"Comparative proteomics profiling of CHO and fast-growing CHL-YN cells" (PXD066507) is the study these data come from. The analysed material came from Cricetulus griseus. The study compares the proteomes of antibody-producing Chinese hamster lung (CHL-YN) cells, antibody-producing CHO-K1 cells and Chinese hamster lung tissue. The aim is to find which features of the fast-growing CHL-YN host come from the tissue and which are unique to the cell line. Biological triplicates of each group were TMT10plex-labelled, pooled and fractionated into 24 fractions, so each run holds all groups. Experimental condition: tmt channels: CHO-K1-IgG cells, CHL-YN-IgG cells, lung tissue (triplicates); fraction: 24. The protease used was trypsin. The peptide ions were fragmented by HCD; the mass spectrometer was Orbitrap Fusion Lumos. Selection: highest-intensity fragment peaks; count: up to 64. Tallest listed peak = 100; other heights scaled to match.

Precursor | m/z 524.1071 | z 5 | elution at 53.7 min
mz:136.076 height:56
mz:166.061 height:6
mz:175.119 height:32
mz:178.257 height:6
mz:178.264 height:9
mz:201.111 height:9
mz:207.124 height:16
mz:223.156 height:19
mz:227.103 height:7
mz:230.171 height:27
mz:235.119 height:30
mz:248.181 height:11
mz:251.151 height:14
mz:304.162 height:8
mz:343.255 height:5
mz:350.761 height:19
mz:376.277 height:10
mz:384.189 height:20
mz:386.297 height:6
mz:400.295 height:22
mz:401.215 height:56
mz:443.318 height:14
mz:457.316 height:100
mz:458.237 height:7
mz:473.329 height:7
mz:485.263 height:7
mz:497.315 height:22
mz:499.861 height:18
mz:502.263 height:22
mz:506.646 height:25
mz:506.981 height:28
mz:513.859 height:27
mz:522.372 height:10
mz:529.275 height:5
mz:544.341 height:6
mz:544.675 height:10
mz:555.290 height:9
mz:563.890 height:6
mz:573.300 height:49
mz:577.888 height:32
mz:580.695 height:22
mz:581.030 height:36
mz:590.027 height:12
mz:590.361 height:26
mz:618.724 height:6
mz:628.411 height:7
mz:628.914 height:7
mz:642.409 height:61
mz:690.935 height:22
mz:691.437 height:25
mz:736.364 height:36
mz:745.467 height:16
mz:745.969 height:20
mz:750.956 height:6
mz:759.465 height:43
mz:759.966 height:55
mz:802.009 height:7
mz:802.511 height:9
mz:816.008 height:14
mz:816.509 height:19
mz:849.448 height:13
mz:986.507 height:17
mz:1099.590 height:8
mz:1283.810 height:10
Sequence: [TMT6plex]-IK[TMT6plex]VNIQEPHLHIYATPER, 99%
Mods: a TMT 6/10/11-plex tag on the N-terminus and a TMT 6/10/11-plex tag on K2
Molecular formula: C114[13C]8H196N30[15N]2O31
Matched intensity: 77%
Cleavages seen: 17 of 17
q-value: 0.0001
Neutral mass: 2615.499 Da
Annotation:
imm. Y 136.076
y1 175.119
y3++ 201.111
int. PH-CO 207.124
int. HL-CO 223.156
int. EP 227.103
cleaved tag 230.171
int. PH 235.119
int. HL 251.151
y2 304.162
b1 343.255
b2++ 350.761
y3-NH3 384.189
b3++ 400.295
y3 401.215
b4++ 457.316
int. PHLH 485.263
y4 502.263
b9+++ 506.646
b9+++ 13C 506.981
b5++ 513.859
b10+++ 544.341
b10+++ 13C 544.675
y5-H2O 555.290
y5 573.300
b6++ 577.888
b11+++ 590.027
b7++ 642.409
b8++ 690.935
b8++ 13C 691.437
y6 736.364
b9-NH3++ 750.956
b9++ 759.465
b9++ 13C 759.966
b10++ 816.008
b10++ 13C 816.509
y7 849.448
y8 986.507
y9 1099.590
b7 1283.810